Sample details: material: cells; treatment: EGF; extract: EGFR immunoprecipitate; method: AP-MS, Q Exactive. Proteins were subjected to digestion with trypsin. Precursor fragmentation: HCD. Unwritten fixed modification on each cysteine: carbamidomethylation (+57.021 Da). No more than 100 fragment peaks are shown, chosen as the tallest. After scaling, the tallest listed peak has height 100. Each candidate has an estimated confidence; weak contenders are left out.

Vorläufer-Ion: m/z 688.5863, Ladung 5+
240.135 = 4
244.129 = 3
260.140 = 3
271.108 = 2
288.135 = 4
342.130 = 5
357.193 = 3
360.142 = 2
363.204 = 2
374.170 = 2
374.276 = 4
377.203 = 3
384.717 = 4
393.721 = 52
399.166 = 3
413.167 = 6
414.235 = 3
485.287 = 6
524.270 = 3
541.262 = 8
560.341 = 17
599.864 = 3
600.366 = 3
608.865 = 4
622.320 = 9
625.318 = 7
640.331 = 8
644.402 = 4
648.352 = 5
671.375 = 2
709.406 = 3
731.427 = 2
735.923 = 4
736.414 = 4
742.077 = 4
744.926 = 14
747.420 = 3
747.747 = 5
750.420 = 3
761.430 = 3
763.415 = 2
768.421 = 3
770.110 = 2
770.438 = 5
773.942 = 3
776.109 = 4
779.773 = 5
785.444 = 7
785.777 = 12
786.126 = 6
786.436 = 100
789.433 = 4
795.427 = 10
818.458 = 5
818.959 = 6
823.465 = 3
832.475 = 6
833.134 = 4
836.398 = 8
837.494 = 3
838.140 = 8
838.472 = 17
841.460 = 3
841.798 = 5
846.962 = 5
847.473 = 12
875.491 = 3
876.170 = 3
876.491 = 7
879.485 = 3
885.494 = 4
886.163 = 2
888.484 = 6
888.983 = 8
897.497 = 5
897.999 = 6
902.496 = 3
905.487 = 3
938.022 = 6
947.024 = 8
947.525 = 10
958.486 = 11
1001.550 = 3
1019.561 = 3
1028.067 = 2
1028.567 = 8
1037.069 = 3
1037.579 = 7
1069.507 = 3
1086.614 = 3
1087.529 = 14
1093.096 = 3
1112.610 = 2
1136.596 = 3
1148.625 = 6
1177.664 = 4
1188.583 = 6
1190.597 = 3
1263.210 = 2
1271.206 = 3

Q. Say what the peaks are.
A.
374.276 y3 +KVK
560.341 y5 +GE
786.436 y7 +PE
393.721 y7^2
773.942 y13^2
823.465 y14^2 +V
902.496 y16^2 +GT
360.142 b3 +ETE
876.491 b7
608.865 b10^2 +KVL
709.406 b13^2 +GSG
744.926 b14^2 +A
818.458 b15^2 +F
846.962 b16^2 +G
897.497 b17^2 +T
947.024 b18^2 +V
1028.567 b19^2 +Y
747.747 b21^3 +KG
1177.664 b22^2 +L
785.444 b22^3
847.473 b23^3 +W
671.375 y6-H2O
768.421 y7-H2O
384.717 y7-H2O^2
342.130 b3-H2O
1086.614 b9-NH3
599.864 b10-H2O^2
600.366 b10-NH3^2
735.923 b14-H2O^2
736.414 b14-NH3^2
838.472 b16-NH3^2
888.484 b17-H2O^2
888.983 b17-NH3^2
938.022 b18-H2O^2
1019.561 b19-H2O^2
1112.610 b21-NH3^2
357.193 internal-GLW
413.167 internal-PEGE
414.235 internal-GEKV
485.287 internal-KGLW
541.262 internal-PEGEK
640.331 internal-PEGEKV
785.777 b22^3+i
818.959 b15^2+i
897.999 b17^2+i
947.525 b18^2+i

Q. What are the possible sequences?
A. ETEFKKIKVLGSGAFGTVYKGLWIPEGEKVK
Probability correct: 99%

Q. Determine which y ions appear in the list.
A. y3, y5, y7, y13, y14 and y16.

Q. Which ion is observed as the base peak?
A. The peak at m/z 786.436 is the ion y7, which here means the last 7 residues (PEGEKVK), charge 1+.